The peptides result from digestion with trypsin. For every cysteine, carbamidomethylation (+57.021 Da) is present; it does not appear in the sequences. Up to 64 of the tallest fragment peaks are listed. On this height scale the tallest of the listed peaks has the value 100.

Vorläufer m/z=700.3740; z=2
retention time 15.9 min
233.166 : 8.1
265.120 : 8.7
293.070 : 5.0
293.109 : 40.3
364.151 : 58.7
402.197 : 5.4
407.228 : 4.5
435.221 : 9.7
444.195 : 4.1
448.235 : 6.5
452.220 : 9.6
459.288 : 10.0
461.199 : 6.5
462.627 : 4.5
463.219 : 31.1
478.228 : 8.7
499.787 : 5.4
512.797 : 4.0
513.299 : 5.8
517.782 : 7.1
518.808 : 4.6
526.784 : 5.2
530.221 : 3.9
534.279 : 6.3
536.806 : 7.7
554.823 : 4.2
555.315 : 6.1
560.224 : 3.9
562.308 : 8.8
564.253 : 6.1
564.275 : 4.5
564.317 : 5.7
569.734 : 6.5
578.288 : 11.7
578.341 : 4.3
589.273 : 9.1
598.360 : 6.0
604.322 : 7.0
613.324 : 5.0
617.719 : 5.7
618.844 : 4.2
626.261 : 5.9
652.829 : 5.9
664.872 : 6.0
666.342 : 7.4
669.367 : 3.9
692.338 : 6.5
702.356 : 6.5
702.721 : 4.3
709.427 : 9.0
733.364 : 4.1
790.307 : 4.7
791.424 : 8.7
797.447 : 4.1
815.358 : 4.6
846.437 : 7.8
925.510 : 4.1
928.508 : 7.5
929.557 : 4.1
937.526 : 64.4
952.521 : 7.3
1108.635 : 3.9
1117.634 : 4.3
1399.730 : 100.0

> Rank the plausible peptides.
YEAVPMLHNVVK, 0.99

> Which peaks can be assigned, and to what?
265.120 -> a2, 293.109 -> b2, 364.151 -> b3, 435.221 -> a4, 459.288 -> y4, 463.219 -> b4, 518.808 -> y9++, 618.844 -> y11++, 709.427 -> y6, 937.526 -> y8, 1399.730 -> prec

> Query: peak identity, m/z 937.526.
Ion y8 is the peak at m/z 937.526: the last 8 residues (PMLHNVVK), charge 1+.

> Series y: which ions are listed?
y4, y6, y8, y9 and y11.

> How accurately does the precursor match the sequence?
+0.3 ppm, based on a calculated m/z of 700.3738.

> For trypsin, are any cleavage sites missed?
It has none.